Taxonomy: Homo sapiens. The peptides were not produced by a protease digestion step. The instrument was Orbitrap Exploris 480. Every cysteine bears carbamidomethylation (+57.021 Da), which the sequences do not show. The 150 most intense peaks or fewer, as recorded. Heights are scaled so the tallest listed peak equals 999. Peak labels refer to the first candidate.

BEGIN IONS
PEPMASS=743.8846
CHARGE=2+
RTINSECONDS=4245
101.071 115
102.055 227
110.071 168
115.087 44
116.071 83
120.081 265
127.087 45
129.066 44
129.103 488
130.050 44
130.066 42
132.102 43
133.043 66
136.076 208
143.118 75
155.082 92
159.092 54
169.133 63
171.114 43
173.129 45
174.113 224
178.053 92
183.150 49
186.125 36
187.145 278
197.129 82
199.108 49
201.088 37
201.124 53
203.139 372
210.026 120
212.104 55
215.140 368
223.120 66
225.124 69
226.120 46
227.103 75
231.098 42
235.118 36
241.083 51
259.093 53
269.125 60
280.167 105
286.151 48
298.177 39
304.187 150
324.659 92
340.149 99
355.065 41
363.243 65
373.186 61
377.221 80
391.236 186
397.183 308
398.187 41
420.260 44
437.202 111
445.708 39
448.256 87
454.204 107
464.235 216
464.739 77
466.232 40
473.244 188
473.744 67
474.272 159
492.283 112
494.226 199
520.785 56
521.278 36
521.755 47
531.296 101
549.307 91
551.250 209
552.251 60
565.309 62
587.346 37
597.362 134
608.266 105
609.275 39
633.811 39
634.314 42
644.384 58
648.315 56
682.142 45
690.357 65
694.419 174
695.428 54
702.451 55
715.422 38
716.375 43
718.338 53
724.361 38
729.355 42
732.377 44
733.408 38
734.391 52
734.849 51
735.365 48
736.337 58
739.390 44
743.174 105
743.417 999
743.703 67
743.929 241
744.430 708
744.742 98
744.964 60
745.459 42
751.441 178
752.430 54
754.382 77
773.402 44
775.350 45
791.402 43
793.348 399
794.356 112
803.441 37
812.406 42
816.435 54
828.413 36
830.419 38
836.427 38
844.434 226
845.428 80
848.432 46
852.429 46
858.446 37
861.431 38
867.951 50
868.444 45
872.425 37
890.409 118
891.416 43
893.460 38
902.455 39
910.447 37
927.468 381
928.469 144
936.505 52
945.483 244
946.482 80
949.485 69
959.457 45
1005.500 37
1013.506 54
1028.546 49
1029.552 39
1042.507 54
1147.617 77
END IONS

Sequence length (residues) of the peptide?
Peptide length = 16 residues.

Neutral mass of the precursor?
Mass (neutral) 1485.755 Da, computed as (m/z − 1.00728) × 2.

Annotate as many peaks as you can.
{"203.139": "y2", "304.187": "y3", "597.362": "y6", "694.419": "y7", "751.441": "y8", "936.505": "y10", "1147.617": "y13", "225.124": "b2", "340.149": "b3", "437.202": "b4", "494.226": "b5", "551.250": "b6", "608.266": "b7", "736.337": "b8", "793.348": "b9", "890.409": "b10", "775.350": "b9-H2O", "197.129": "a2", "466.232": "a5", "735.365": "prec-NH3++", "212.104": "internal PGG", "269.125": "internal PGGG", "280.167": "internal PVT-H2O", "298.177": "internal PVT", "391.236": "internal PPPV", "397.183": "internal PGGGQ", "454.204": "internal PGGGQG", "492.283": "internal PPPVT", "101.071": "imm Q", "398.187": "internal PGGGQ iso1", "552.251": "b6 iso1", "695.428": "y7 iso1", "794.356": "b9 iso1", "891.416": "b10 iso1"}

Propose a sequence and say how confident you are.
[Gln->pyro-Glu]-QLDPGGGQGPPPVTLA
Confidence in the match: confident

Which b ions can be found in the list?
b2, b3, b4, b5, b6, b7, b8, b9 and b10.